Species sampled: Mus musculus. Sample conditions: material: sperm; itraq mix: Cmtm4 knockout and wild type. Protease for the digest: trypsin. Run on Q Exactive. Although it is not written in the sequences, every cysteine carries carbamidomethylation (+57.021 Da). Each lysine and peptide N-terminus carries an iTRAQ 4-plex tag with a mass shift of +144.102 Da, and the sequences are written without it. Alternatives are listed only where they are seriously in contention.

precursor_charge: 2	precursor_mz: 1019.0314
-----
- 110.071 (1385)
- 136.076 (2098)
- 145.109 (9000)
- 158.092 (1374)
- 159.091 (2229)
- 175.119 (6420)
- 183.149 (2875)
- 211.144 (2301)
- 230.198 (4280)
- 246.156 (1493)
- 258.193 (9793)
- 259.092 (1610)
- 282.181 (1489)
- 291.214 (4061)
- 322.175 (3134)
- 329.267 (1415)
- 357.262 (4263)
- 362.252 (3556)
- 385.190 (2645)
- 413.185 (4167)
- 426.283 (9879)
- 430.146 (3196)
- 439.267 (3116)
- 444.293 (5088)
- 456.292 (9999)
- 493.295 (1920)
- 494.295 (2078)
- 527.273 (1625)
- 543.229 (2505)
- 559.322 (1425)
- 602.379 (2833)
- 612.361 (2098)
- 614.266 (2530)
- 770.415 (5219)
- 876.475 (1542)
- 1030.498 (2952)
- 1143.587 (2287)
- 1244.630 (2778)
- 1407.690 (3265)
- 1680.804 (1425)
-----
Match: LVSWYTLMEGQEPIAR (confidence 99%)
Monoisotopic mass: 2036.0523 Da | Precursor mass error: -2.0 ppm | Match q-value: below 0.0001 | Order taken from the database: M8-E9, G10-E12, P13-I14
Annotated peaks:
m/z 136.076: Imm-Y
m/z 145.109: intact tag
m/z 158.092: y1-17
m/z 159.091: Imm-W
m/z 175.119: y1
m/z 183.149: int. PI-28
m/z 211.144: int. PI
m/z 230.198: a1
m/z 246.156: y2
m/z 258.193: b1
m/z 282.181: int. PIA
m/z 329.267: a2
m/z 357.262: b2
m/z 426.283: b3-18
m/z 439.267: y4-17
m/z 444.293: b3
m/z 456.292: y4
m/z 612.361: b4-18
m/z 770.415: y7
m/z 876.475: b6-18
m/z 1030.498: y9
m/z 1143.587: y10
m/z 1244.630: y11
m/z 1407.690: y12
m/z 1680.804: y14